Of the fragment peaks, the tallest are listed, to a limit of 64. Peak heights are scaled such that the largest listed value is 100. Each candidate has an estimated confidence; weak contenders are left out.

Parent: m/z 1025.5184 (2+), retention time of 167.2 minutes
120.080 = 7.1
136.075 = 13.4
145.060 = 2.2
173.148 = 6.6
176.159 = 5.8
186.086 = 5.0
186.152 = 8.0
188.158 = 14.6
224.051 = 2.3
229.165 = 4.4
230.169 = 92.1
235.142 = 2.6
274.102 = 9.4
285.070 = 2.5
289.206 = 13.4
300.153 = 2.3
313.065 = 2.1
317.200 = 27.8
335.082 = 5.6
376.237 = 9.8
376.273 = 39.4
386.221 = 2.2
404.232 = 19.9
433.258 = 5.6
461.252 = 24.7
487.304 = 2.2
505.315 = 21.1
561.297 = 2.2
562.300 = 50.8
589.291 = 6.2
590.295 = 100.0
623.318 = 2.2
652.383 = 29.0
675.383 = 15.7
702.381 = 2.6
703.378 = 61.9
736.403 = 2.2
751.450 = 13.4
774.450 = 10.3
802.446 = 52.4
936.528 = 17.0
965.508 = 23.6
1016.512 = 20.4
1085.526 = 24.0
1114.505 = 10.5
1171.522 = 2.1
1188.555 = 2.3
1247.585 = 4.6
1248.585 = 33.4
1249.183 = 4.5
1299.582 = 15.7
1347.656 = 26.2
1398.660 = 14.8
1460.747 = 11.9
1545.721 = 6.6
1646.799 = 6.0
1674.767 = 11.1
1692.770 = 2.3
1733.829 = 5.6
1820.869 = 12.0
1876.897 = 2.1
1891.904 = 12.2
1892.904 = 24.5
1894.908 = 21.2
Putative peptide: (tmt)-SSGEIVYC(mmts)GQVFEK(tmt)
Probability: 99%
Modifications: a TMT 6/10/11-plex tag on the N-terminus, methylthio (MMTS) blocking on C8 and a TMT 6/10/11-plex tag on K14
Molecular formula: C85[13C]8H146N18[15N]2O27S2
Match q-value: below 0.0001
Residues whose order the peaks leave open: none
What each peak is:
120.080 = 7.1 "immonium F"
136.075 = 13.4 "immonium Y"
145.060 = 2.2 "internal-SG"
173.148 = 6.6 "?"
176.159 = 5.8 "?"
186.086 = 5.0 "internal-GQ"
186.152 = 8.0 "?"
188.158 = 14.6 "?"
224.051 = 2.3 "?"
229.165 = 4.4 "?"
230.169 = 92.1 "tag ion"
235.142 = 2.6 "?"
274.102 = 9.4 "internal-SGE"
285.070 = 2.5 "internal-YC(mmts)-CO"
289.206 = 13.4 "a1"
300.153 = 2.3 "internal-GEI"
313.065 = 2.1 "internal-YC(mmts)"
317.200 = 27.8 "b1"
335.082 = 5.6 "internal-C(mmts)GQ"
376.237 = 9.8 "a2"
376.273 = 39.4 "y1"
386.221 = 2.2 "b2-H2O"
404.232 = 19.9 "b2"
433.258 = 5.6 "a3"
461.252 = 24.7 "b3"
487.304 = 2.2 "y2-H2O"
505.315 = 21.1 "y2"
561.297 = 2.2 "?"
562.300 = 50.8 "a4"
589.291 = 6.2 "?"
590.295 = 100.0 "b4"
623.318 = 2.2 "?"
652.383 = 29.0 "y3"
675.383 = 15.7 "a5"
702.381 = 2.6 "?"
703.378 = 61.9 "b5"
736.403 = 2.2 "?"
751.450 = 13.4 "y4"
774.450 = 10.3 "a6"
802.446 = 52.4 "b6"
936.528 = 17.0 "y6"
965.508 = 23.6 "b7"
1016.512 = 20.4 "precursor-H2O++"
1085.526 = 24.0 "y7"
1114.505 = 10.5 "b8"
1171.522 = 2.1 "b9"
1188.555 = 2.3 "?"
1247.585 = 4.6 "?"
1248.585 = 33.4 "y8"
1249.183 = 4.5 "?"
1299.582 = 15.7 "b10"
1347.656 = 26.2 "y9"
1398.660 = 14.8 "b11"
1460.747 = 11.9 "y10"
1545.721 = 6.6 "b12"
1646.799 = 6.0 "y12"
1674.767 = 11.1 "b13"
1692.770 = 2.3 "?"
1733.829 = 5.6 "y13"
1820.869 = 12.0 "?"
1876.897 = 2.1 "?"
1891.904 = 12.2 "?"
1892.904 = 24.5 "?"
1894.908 = 21.2 "?"

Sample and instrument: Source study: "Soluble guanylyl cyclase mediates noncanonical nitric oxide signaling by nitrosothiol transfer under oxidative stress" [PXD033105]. The study's record names Mus musculus and Rattus norvegicus. Protease: trypsin. Acquired on Q Exactive HF.